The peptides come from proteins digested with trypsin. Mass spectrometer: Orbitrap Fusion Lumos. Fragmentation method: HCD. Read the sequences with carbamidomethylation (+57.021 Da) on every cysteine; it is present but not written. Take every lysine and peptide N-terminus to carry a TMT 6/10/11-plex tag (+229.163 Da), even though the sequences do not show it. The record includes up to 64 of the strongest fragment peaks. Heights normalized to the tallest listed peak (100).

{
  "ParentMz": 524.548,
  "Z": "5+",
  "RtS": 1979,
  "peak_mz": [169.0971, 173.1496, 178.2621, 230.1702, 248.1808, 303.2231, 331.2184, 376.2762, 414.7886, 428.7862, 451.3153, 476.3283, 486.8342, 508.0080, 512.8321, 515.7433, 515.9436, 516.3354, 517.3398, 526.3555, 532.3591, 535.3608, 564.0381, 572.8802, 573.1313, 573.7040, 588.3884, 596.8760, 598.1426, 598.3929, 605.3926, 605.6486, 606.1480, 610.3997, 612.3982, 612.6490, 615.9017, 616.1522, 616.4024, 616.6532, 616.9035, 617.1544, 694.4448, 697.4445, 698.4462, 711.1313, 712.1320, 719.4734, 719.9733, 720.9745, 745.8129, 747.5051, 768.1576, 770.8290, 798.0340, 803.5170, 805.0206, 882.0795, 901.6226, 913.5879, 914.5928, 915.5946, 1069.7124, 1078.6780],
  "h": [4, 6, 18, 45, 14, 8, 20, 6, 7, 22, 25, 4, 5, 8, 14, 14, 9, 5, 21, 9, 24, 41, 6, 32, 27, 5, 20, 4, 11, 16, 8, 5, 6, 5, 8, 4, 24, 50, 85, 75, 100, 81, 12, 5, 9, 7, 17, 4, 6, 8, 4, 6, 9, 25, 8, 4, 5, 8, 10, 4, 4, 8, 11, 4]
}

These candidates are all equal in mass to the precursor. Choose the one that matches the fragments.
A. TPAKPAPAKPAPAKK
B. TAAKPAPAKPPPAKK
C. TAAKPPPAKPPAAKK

The answer is TPAKPAPAKPAPAKK, option A. Count of matched b and y ions: 16 for A, 4 for B and 11 for C.

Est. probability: 0.99
Ions assigned: whole tag (230.1702), a1 (303.2231), b1 (331.2184), y1 (376.2762), b4++ (428.7862), y4++ (451.3153), y7+++ (476.3283), y5++ (486.8342), b6++ (512.8321), b9+++ (517.3398), int(PAK) (526.3555), y9+++ (532.3591), y6++ (535.3608), y11+++ (588.3884), b8++ (596.8760), int(PAKPA) (694.4448), y9++ (798.0340), y11++ (882.0795), y4 (901.6226), y6 (1069.7124)